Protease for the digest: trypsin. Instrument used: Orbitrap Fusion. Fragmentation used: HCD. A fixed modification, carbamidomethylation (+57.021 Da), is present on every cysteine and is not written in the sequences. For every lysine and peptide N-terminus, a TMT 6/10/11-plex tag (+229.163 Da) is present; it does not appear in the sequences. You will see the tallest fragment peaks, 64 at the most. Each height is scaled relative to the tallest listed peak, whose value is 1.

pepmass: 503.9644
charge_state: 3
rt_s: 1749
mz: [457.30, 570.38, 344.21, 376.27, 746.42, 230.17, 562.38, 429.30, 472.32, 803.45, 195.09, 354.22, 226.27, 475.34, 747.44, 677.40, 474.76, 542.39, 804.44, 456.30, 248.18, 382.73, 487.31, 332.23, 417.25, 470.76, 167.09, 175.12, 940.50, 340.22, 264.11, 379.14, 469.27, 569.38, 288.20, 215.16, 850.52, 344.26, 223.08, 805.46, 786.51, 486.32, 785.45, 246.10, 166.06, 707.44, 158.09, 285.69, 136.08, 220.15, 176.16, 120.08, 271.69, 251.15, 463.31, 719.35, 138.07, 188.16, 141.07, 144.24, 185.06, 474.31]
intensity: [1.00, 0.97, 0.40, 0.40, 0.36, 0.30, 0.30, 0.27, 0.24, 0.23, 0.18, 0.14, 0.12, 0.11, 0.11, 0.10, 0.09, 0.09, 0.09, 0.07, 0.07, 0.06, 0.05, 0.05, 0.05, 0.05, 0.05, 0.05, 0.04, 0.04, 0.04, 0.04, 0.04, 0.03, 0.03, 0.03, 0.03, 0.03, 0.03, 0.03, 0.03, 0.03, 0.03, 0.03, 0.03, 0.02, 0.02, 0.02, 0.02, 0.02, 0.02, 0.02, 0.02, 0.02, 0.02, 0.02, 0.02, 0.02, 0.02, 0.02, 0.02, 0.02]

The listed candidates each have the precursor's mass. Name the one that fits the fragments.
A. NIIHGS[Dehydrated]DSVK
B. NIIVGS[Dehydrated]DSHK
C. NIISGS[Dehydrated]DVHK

A. b and y ions with a match: 16 for A, 6 for B and 6 for C.

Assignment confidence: 90%
Fragment assignments:
- 457.30: b2
- 570.38: b3
- 344.21: b1
- 376.27: y1
- 746.42: y5
- 230.17: whole tag
- 562.38: y3
- 429.30: a2
- 803.45: y6
- 195.09: internal HG
- 354.22: b4++
- 475.34: y2
- 747.44: b5-NH3
- 677.40: y4
- 474.76: b7++
- 542.39: a3
- 382.73: b5++
- 417.25: b6++
- 470.76: y7++
- 167.09: internal HG-CO
- 940.50: y7
- 264.11: internal HGS[Dehydrated]
- 379.14: internal HGS[Dehydrated]D
- 246.10: internal HGS[Dehydrated]-H2O
- 707.44: b4
- 251.15: internal IH
- 185.06: internal S[Dehydrated]D